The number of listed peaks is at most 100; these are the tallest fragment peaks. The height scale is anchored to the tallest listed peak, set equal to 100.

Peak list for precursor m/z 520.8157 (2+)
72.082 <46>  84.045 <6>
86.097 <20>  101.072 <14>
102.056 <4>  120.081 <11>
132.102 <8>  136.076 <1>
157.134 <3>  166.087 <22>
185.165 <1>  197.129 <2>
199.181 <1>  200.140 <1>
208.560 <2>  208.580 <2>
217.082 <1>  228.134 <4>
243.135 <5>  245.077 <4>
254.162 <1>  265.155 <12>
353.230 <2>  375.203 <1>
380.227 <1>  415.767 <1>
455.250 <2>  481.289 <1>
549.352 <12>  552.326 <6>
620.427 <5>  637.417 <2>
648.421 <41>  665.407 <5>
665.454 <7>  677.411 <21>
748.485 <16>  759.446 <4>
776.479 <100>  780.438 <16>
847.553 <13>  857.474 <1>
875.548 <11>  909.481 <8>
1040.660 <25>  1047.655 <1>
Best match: VPRPVVQVF (prob. 99%)
Monoisotopic mass: 1039.6179 Da; Share of listed intensity explained: 73%; Bond coverage: 6 of 8; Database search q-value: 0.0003; Source protein: SLAM family member 8 (SLAMF8, Q9P0V8); Location: 125-133; Protein's organism: Homo sapiens; Measured neutral mass: 1039.617 Da; Order taken from the database: V1-P2, P4-V5
Peak annotations: b(7) (776.479) | imm V (72.082) | b(6) (648.421) | y(1) (166.087) | internal PRPVVQ (677.411) | a(7) (748.485) | imm Q (101.072) | a(8) (847.553) | b(5) (549.352) | y(2) (265.155) | b(8) (875.548) | imm F (120.081) | imm Q-NH3 (84.045) | a(6) (620.427) | b(7)-NH3 (759.446) | internal VQ (228.134) | b(2) (197.129) | b(3) (353.230) | b(7)-NH3++ (380.227) | internal VQ-CO (200.140) | y(3)-H2O (375.203)
Apparently also in the isolation window: RPINALDEL/2 at m/z 520.79, with y(1) (132.102) | b(2) (254.162) | b(4) (481.289) | b(5) (552.326) | b(6) (665.407) | b(7) (780.438) | b(8) (909.481)

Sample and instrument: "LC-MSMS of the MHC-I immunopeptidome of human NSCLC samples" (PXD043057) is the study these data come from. Sample organism: Homo sapiens. Conditions of this sample: material: lung tumor tissue; clinical group: non-small cell lung carcinoma; extract: MHC class I immunoprecipitation (W6/32), eluted peptides. The experiment did not involve protease digestion of the sample. Acquisition was done on orbitrap.